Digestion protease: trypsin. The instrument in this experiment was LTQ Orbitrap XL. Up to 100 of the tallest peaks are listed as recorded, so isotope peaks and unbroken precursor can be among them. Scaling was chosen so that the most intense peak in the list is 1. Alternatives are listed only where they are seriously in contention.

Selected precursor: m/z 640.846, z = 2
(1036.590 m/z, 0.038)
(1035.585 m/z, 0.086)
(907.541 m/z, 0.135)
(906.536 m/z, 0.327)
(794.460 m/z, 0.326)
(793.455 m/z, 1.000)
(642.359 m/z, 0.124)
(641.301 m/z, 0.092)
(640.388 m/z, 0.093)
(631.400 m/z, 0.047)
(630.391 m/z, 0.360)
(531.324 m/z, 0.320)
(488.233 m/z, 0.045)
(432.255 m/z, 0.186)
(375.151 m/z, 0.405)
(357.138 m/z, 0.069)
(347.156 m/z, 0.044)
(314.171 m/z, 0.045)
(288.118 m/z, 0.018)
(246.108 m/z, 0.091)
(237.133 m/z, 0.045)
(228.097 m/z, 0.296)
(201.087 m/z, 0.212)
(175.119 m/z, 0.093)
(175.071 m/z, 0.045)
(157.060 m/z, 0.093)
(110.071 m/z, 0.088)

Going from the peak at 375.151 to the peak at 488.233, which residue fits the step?
Peak-to-peak difference 113.082; matches leucine or isoleucine (L/I), residue mass 113.084.

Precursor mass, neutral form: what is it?
By the relation M = (m/z − 1.00728) × 2, M is 1279.677 Da.

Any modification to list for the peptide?
No, none to report.

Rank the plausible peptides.
SSAEIYVVSAVR 99%

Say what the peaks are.
y1 (175.119), y4 (432.255), y5 (531.324), y6 (630.391), y7 (793.455), y8 (906.536), y9 (1035.585), b2 (175.071), b3 (246.108), b4 (375.151), b5 (488.233), b2-H2O (157.060), b3-H2O (228.097), b4-H2O (357.138), a4 (347.156), internal AE (201.087), internal SAE (288.118), internal AEI (314.171), y6 M+1 (631.400), y7 M+1 (794.460), y8 M+1 (907.541), y9 M+1 (1036.590)

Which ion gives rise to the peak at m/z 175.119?
That peak, m/z 175.119, is y1: the last residue (R), charge 1+.

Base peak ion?
The signal at m/z 793.455 is annotated y7: the last 7 residues (YVVSAVR), charge 1+.

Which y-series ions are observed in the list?
y1, y4, y5, y6, y7, y8 and y9.

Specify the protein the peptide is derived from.
Beta-ketothiolase BktB (bktB, Q88GH0), residues 2 to 13.